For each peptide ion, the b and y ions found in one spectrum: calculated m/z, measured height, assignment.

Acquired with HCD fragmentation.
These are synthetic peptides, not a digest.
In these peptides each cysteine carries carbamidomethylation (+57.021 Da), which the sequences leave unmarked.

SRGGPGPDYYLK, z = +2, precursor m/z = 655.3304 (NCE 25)
mass=147.113;height=589 y1
mass=244.140;height=100 b2
mass=260.197;height=490 y2
mass=358.183;height=50 b4
mass=362.672;height=50 b8²⁺
mass=423.260;height=170 y3
mass=444.204;height=300 b9²⁺
mass=476.742;height=20 y8²⁺
mass=525.736;height=360 b10²⁺
mass=582.278;height=200 b11²⁺
mass=586.324;height=759 y4
mass=609.310;height=10 b7
mass=611.814;height=10 y11²⁺
mass=724.337;height=999 b8
mass=798.403;height=50 y6
mass=887.401;height=390 b9
mass=952.477;height=60 y8
mass=1009.499;height=30 y9
mass=1050.464;height=769 b10
mass=1066.520;height=160 y10
mass=1163.548;height=679 b11

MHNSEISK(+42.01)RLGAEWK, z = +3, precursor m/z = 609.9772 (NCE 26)
mass=147.113;height=60 y1
mass=269.107;height=430 b2
mass=333.192;height=180 y2
mass=383.150;height=50 b3
mass=558.812;height=10 y9²⁺
mass=599.224;height=10 b5
mass=615.354;height=80 y10²⁺
mass=648.330;height=10 b11²⁺
mass=679.875;height=40 y11²⁺
mass=683.848;height=40 b12²⁺
mass=723.391;height=190 y12²⁺
mass=748.370;height=290 b13²⁺
mass=780.412;height=999 y13²⁺
mass=841.409;height=50 b14²⁺
mass=848.942;height=200 y14²⁺

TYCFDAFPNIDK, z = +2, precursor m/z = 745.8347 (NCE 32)
mass=147.113;height=60 y1
mass=262.140;height=140 y2
mass=265.118;height=180 b2
mass=375.224;height=80 y3
mass=425.149;height=110 b3
mass=489.267;height=50 y4
mass=586.320;height=999 y5
mass=613.779;height=20 y10²⁺
mass=733.388;height=210 y6
mass=804.425;height=180 y7
mass=919.452;height=280 y8
mass=1066.520;height=230 y9
mass=1226.551;height=180 y10

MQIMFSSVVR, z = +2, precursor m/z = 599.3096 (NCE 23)
mass=175.119;height=40 y1
mass=260.106;height=839 b2
mass=274.187;height=30 y2
mass=373.190;height=370 b3
mass=373.256;height=10 y3
mass=460.288;height=60 y4
mass=504.231;height=90 b4
mass=533.789;height=70 y9²⁺
mass=547.320;height=170 y5
mass=651.299;height=50 b5
mass=694.388;height=360 y6
mass=738.331;height=20 b6
mass=825.429;height=669 y7
mass=938.513;height=999 y8
mass=1023.500;height=20 b9
mass=1066.571;height=40 y9

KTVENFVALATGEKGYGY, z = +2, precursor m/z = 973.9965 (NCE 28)
mass=182.081;height=166 y1
mass=230.150;height=166 b2
mass=239.103;height=250 y2
mass=329.218;height=166 b3
mass=458.261;height=250 b4
mass=587.282;height=666 y5
mass=716.325;height=83 y6
mass=719.372;height=333 b6
mass=773.417;height=666 b15²⁺
mass=818.441;height=749 b7
mass=854.949;height=916 b16²⁺
mass=874.394;height=749 y8
mass=883.460;height=333 b17²⁺
mass=889.478;height=416 b8
mass=945.431;height=999 y9
mass=1002.562;height=749 b9
mass=1058.515;height=500 y10
mass=1073.599;height=500 b10
mass=1129.552;height=916 y11
mass=1174.647;height=250 b11
mass=1228.621;height=333 y12
mass=1360.711;height=166 b13
mass=1375.689;height=83 y13
mass=1489.732;height=83 y14